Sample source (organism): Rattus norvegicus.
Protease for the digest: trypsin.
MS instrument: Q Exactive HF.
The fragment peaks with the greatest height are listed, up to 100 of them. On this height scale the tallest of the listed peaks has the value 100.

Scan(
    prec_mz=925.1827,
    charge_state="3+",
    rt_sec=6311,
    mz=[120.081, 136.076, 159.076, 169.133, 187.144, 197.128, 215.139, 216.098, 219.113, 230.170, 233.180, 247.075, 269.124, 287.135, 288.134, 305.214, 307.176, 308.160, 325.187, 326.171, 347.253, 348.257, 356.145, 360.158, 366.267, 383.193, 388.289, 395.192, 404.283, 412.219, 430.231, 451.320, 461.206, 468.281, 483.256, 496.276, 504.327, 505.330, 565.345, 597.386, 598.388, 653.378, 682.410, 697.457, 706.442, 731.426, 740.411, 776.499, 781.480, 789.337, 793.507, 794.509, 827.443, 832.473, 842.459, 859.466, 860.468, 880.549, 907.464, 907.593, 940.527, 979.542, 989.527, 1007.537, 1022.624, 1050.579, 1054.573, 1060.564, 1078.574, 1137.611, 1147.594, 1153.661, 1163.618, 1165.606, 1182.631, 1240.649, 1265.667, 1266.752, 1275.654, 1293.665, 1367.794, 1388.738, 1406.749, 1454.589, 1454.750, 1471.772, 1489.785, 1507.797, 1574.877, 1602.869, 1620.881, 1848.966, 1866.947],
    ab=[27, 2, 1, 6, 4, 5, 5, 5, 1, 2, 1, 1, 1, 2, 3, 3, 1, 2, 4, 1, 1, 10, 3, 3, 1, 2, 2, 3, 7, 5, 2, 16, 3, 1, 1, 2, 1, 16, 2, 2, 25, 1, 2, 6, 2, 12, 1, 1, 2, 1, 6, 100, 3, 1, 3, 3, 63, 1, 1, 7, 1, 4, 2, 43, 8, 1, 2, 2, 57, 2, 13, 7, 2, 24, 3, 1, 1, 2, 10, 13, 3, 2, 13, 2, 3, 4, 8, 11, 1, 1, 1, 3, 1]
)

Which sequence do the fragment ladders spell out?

Neutral precursor mass: 2772.526 Da, from m/z 925.1827 at charge 3+.

Here is the y series, read from the C-terminus and starting from water plus a proton (19.018):
y1 451.320: +432.302 = K(+304.21)
y2 598.388: +147.068 = F
y3 697.457: +99.069 = V
y4 794.509: +97.052 = P
y5 907.593: +113.084 = L/I
y6 1022.624: +115.031 = D
y7 1153.661: +131.037 = M
y8 1266.752: +113.091 = L/I
y9 1367.794: +101.042 = T
From the final y ion to the full peptide (MH+): 1405.74 = residues not identified by this step

b series (read from the N-terminus; start 1.007, a proton):
b1 404.283: +403.276 = V with the terminal +304.21
b2 505.330: +101.047 = T
b4 731.426: +226.096 = a mass that would fit E + P
b5 860.468: +129.042 = E
b6 1007.537: +147.069 = F
b7 1078.574: +71.037 = A
b8 1165.606: +87.032 = S
b9 1293.665: +128.059 = Q
b10 1406.749: +113.084 = L/I
b11 1507.797: +101.048 = T
b12 1620.881: +113.084 = L/I
b14 1866.947: +246.066 = a mass that would fit D + M

Sequence with mass gaps: [TMTpro]-VT[226.096]EFASQLTLMDLPVFK[TMTpro]. I and L are not distinguished.

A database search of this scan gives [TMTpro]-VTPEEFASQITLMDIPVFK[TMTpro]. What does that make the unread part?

The gap of 226.096 is PE, calculated 226.095.
Calculated mass 2772.527 Da; observed 2772.526 Da.

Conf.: almost certain
Annotation: imm F 120.081 | internal AS 159.076 | internal PV-CO 169.133 | internal IT-CO 187.144 | internal PV 197.128 | internal IT 215.139 | internal SQ 216.098 | internal FA 219.113 | internal MD 247.075 | internal ASQ-H2O 269.124 | internal ASQ 287.135 | cleaved tag 305.214 | internal DIP 326.171 | internal PEE 356.145 | internal LMD 360.158 | b1 404.283 | internal SQIT 430.231 | y1 451.320 | internal TLMD 461.206 | b2 505.330 | y2 598.388 | y3 697.457 | b4 731.426 | y4-H2O 776.499 | y4 794.509 | a5 832.473 | b5-H2O 842.459 | b5 860.468 | y5 907.593 | a6 979.542 | b6-H2O 989.527 | b6 1007.537 | y6 1022.624 | a7 1050.579 | b7-H2O 1060.564 | b7 1078.574 | a8 1137.611 | b8-H2O 1147.594 | y7 1153.661 | b8 1165.606 | a9 1265.667 | y8 1266.752 | b9-H2O 1275.654 | b9 1293.665 | y9 1367.794 | b10-H2O 1388.738 | b10 1406.749 | b11-H2O 1489.785 | b11 1507.797 | b12-H2O 1602.869 | b12 1620.881 | b14 1866.947